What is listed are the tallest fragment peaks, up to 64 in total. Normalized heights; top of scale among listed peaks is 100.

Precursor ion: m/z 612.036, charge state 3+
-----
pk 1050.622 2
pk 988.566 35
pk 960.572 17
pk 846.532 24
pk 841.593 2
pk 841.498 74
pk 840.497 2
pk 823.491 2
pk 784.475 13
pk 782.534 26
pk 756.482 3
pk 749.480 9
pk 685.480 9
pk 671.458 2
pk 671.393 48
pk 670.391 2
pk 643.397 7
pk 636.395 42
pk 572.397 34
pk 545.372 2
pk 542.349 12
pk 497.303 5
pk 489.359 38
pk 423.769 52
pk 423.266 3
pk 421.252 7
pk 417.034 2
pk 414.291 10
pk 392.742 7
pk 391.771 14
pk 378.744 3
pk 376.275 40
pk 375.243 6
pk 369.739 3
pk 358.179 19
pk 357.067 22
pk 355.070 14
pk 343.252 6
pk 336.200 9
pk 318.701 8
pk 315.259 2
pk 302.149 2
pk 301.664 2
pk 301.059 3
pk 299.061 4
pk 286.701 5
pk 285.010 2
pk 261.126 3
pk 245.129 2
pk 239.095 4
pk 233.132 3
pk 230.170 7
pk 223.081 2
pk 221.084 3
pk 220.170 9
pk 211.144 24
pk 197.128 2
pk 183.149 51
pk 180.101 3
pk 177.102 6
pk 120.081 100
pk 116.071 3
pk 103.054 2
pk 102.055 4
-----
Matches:
* [TMT6plex]-LAQEIGFPIM[Oxidation]LK[TMT6plex] (very strong, 99%)
Mods: a TMT 6/10/11-plex tag on the N-terminus, oxidation on M10 and a TMT 6/10/11-plex tag on K12
Formula: C80[13C]8H146N16[15N]2O21S
Calculated mass: 1833.0840 Da
Share of listed intensity explained: 86%
Order not shown by the fragments: none
Peak identities:
- y1, 376.275
- y2, 489.359
- y3, 636.395
- y3++, 318.701
- y4, 749.480
- y4++, 375.243
- y5, 846.532
- y5++, 423.769
- y6++, 497.303
- y7, 1050.622
- b1, 343.252
- b2, 414.291
- b3, 542.349
- b4, 671.393
- b5, 784.475
- b6, 841.498
- b7, 988.566
- y3-CH4SO, 572.397
- y3-CH4SO++, 286.701
- y4-CH4SO, 685.480
- y5-CH4SO, 782.534
- y5-CH4SO++, 391.771
- b6-H2O, 823.491
- a1, 315.259
- a4, 643.397
- a5, 756.482
- a7, 960.572
- internal PI-CO, 183.149
- internal PI, 211.144
- internal IM[Oxidation]-CO, 233.132
- internal FP, 245.129
- internal IM[Oxidation], 261.126
- internal GFP, 302.149
- internal PIM[Oxidation], 358.179
- E immonium, 102.055
- F immonium, 120.081
- intact tag, 230.170

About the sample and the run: The sample originates from Oceanidesulfovibrio marinus. Experimental condition: run type: fraction series; strain: CS1; material: cells. Enzymatic digestion was performed using trypsin. Peptides were fragmented with HCD and the spectra were recorded on Q Exactive Plus.